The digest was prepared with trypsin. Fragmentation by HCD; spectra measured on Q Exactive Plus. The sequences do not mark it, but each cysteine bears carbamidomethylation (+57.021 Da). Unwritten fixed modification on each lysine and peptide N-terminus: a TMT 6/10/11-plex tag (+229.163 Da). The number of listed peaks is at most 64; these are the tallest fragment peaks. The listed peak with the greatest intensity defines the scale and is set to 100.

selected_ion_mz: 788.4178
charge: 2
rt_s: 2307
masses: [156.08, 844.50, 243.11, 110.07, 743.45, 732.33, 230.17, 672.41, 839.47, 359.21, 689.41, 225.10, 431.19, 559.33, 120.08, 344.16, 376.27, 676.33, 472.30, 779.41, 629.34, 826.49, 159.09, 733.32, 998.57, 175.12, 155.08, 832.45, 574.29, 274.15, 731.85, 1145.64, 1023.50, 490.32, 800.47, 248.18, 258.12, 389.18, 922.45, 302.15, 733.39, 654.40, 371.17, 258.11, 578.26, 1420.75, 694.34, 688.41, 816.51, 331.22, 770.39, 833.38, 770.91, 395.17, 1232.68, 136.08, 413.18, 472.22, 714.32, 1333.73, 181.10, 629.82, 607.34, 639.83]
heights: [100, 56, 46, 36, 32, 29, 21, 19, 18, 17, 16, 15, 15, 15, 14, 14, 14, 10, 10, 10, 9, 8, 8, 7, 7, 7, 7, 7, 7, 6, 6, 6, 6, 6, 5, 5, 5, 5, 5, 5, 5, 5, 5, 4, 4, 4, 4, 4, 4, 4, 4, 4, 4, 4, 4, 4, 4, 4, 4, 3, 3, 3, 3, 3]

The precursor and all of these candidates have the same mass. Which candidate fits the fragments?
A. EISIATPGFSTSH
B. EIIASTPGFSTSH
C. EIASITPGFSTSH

A.

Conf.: 0.99
Marked peaks: 156.08 = y(1), 243.11 = y(2), 344.16 = y(3), 431.19 = y(4), 578.26 = y(5), 732.33 = y(7), 833.38 = y(8), 359.21 = b(1), 472.30 = b(2), 559.33 = b(3), 672.41 = b(4), 743.45 = b(5), 844.50 = b(6), 998.57 = b(8), 1145.64 = b(9), 1232.68 = b(10), 1333.73 = b(11), 1420.75 = b(12), 225.10 = y(2)-H2O, 413.18 = y(4)-H2O, 714.32 = y(7)-H2O, 654.40 = b(4)-H2O, 826.49 = b(6)-H2O, 331.22 = a(1), 816.51 = a(6), 779.41 = p-H2O++, 155.08 = internal-PG, 302.15 = internal-PGF, 389.18 = internal-PGFS, 110.07 = imm H, 120.08 = imm F, 230.17 = intact tag